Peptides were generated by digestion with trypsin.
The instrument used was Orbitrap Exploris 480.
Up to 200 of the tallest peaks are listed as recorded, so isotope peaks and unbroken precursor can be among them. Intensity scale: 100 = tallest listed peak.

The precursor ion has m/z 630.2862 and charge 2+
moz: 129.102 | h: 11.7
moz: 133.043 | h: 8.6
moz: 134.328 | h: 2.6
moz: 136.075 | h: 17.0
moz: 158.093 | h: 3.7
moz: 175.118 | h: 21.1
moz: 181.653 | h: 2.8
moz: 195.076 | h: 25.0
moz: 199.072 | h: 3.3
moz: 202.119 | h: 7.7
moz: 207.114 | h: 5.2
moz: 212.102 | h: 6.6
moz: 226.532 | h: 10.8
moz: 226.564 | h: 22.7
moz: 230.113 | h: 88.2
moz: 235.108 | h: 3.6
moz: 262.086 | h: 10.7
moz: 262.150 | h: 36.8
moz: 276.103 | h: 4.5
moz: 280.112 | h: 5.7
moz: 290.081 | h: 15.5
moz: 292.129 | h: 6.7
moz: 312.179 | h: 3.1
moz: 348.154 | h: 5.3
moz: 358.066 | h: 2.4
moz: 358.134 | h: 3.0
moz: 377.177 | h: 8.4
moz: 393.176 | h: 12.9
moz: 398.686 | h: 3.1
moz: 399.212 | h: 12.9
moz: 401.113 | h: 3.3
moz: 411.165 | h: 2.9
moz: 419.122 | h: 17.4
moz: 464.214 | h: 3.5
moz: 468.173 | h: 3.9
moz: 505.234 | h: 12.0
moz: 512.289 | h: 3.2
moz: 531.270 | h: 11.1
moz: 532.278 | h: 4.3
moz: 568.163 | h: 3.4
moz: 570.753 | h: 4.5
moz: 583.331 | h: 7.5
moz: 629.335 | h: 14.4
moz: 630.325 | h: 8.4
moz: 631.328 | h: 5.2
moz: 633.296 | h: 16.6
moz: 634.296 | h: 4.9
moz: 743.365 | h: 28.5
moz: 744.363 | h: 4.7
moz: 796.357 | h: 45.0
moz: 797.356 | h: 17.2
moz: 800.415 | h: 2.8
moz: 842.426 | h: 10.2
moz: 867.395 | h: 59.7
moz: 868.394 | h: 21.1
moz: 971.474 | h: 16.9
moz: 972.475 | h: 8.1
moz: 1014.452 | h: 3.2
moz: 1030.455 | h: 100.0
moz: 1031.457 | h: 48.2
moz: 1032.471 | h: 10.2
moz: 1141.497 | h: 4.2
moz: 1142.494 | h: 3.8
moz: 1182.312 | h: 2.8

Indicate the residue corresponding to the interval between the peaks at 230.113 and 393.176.
Peak-to-peak difference 163.063; matches tyrosine (Y), residue mass 163.063.

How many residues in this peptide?
Its length is 10 residues.

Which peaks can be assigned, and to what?
175.118 y1, 262.150 y2, 377.177 y3, 505.234 y4, 633.296 y5, 796.357 y6, 398.686 y6^2+, 867.395 y7, 1030.455 y8, 230.113 b2, 393.176 b3, 464.214 b4, 158.093 y1-17, 1141.497 y9-17, 570.753 y9-18^2+, 212.102 b2-18, 202.119 a2, 207.114 internal YA-28, 235.108 internal YA, 292.129 internal QY, 136.075 immonium Y, 634.296 y5 isotope, 797.356 y6 isotope, 868.394 y7 isotope, 1031.457 y8 isotope, 1142.494 y9-17 isotope

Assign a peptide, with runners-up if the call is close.
TQYAYQQDSR, probability 99%

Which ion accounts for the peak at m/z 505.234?
The ion y4 gives the peak at m/z 505.234; it corresponds to the last 4 residues (QDSR), charge 1+.

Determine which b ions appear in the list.
b2, b3 and b4.

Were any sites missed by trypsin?
Missed sites: 0.